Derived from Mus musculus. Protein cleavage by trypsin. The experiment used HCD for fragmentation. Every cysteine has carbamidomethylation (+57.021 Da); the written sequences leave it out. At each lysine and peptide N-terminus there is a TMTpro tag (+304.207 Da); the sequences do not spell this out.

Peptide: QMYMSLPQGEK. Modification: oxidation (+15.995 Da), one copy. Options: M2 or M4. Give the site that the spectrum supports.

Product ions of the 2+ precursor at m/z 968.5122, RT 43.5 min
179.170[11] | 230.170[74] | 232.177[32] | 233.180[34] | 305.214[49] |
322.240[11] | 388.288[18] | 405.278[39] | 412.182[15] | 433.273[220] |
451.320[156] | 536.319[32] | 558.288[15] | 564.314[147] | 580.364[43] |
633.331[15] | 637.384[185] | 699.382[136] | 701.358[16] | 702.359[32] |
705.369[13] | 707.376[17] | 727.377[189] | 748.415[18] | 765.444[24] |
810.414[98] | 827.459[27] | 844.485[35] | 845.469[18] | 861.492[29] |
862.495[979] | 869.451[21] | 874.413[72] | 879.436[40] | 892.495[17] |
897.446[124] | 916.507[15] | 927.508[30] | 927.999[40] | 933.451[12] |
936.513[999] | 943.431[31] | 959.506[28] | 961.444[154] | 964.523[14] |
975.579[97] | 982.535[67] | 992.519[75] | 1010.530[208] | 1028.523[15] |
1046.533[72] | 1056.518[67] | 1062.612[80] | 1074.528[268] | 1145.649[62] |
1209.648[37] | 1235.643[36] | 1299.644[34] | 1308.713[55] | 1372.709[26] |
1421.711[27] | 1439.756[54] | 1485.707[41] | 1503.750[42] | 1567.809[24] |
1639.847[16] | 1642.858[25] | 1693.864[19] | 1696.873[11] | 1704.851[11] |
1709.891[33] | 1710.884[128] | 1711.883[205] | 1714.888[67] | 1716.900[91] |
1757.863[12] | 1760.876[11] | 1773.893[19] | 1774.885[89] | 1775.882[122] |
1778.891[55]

Ion evidence (b2 at 564.314, b3 at 727.377 and y8 at 1209.648) fits M4, not M2. The modification lies on M4, hence QMYM(+15.99)SLPQGEK.

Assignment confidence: firm
What each peak is: 305.214 [intact tag]; 405.278 [a1]; 412.182 [internal PQGE]; 433.273 [b1]; 451.320 [y1]; 536.319 [a2]; 564.314 [b2]; 580.364 [y2]; 637.384 [y3]; 699.382 [a3]; 727.377 [b3]; 748.415 [y4-NH3]; 765.444 [y4]; 810.414 [b4-CH4SO]; 844.485 [y5-H2O]; 845.469 [y5-NH3]; 862.495 [y5]; 874.413 [b4]; 897.446 [b5-CH4SO]; 933.451 [a5]; 936.513 [precursor-CH4SO^2]; 943.431 [b5-H2O]; 959.506 [precursor-H2O^2]; 961.444 [b5]; 975.579 [y6]; 1010.530 [b6-CH4SO]; 1046.533 [a6]; 1056.518 [b6-H2O]; 1062.612 [y7]; 1074.528 [b6]; 1145.649 [y8-CH4SO]; 1209.648 [y8]; 1235.643 [b8-CH4SO]; 1299.644 [b8]; 1308.713 [y9-CH4SO]; 1372.709 [y9]; 1421.711 [b10-CH4SO]; 1439.756 [y10-CH4SO]; 1485.707 [b10]; 1503.750 [y10]